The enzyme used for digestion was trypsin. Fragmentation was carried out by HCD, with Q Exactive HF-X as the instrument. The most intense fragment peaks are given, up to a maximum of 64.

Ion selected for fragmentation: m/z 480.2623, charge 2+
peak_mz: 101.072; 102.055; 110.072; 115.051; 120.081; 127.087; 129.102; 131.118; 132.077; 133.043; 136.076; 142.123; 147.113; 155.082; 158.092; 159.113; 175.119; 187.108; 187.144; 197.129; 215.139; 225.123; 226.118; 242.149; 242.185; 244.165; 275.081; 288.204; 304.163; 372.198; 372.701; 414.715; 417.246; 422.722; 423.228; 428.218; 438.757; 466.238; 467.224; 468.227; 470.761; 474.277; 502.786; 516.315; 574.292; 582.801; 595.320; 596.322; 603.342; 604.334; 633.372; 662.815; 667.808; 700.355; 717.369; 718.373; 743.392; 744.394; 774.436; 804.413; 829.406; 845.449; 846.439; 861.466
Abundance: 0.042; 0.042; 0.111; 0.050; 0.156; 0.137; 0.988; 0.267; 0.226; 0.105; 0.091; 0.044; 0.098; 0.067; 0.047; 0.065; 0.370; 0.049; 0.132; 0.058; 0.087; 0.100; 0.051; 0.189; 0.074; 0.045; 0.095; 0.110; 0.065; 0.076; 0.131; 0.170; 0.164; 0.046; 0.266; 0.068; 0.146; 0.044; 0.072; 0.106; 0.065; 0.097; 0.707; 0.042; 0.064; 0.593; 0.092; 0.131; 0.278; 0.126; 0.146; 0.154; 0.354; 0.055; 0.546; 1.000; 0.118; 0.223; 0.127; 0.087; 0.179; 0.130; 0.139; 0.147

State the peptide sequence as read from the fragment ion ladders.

Converting the precursor at m/z 480.2623 (2+) to neutral mass gives 958.510 Da.

Series: y; read from: C-terminus; start: water plus a proton (19.018):
y1 175.119: +156.101 = R
y2 304.163: +129.044 = E
y3 417.246: +113.083 = L/I
y4 516.315: +99.069 = V
y5 603.342: +87.027 = S
y6 718.373: +115.031 = D
y7 846.439: +128.066 = Q
Beyond the last y ion, up to the whole peptide (MH+): 113.08 = L/I

The matched peptide reads LQDSVLER and has a calculated mass of 958.508 Da. Note that the steps do not separate L from I.

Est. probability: 0.99
Identified fragments:
718.373: y(6)
175.119: y(1)
603.342: y(5)
242.149: b(2)
829.406: y(7)-NH3
414.715: y(7)-H2O++
417.246: y(3)
846.439: y(7)
225.123: b(2)-NH3
304.163: y(2)
700.355: y(6)-H2O
158.092: y(1)-NH3
102.055: imm(E)
101.072: imm(Q)
516.315: y(4)